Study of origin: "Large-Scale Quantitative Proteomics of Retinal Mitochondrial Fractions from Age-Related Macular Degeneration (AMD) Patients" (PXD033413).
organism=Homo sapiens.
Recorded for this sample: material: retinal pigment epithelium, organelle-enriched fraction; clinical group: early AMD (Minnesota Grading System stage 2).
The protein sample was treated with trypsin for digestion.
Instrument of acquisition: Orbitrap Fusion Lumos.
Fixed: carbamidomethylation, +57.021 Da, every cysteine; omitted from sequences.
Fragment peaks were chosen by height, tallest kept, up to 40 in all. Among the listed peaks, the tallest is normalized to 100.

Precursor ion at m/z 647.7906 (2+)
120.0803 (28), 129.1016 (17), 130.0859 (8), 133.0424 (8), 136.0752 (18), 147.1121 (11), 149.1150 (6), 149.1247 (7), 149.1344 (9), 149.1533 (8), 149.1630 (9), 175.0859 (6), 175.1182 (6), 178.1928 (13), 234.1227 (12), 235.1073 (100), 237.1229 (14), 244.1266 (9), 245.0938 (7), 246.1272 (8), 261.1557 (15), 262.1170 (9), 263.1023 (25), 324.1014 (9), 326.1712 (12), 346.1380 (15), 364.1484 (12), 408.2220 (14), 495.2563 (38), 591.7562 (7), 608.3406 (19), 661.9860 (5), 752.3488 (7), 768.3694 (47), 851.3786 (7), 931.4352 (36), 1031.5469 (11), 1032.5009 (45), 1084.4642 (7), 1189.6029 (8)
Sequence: DFTYCISFNK (secure, 99%)
Monoisotopic mass: 1293.5700 Da
Error: -2.6 ppm
Intensity explained: 70%
Bond coverage: 8 of 9
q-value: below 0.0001
Taxon: Homo sapiens
Measured neutral mass: 1293.567 Da
Order not fixed by the main ion series: D1-F2
Marked peaks:
- y1, 147.1121
- y2, 261.1557
- y3, 408.2220
- y4, 495.2563
- y5, 608.3406
- y6, 768.3694
- y7, 931.4352
- b2, 263.1023
- b3, 364.1484
- y1-H2O, 129.1016
- y1-NH3, 130.0859
- y2-NH3, 244.1266
- b2-H2O, 245.0938
- b3-H2O, 346.1380
- a2, 235.1073
- internal FN-CO, 234.1227
- internal FN, 262.1170
- internal YC, 324.1014
- F immonium, 120.0803
- C(cam) immonium, 133.0424
- Y immonium, 136.0752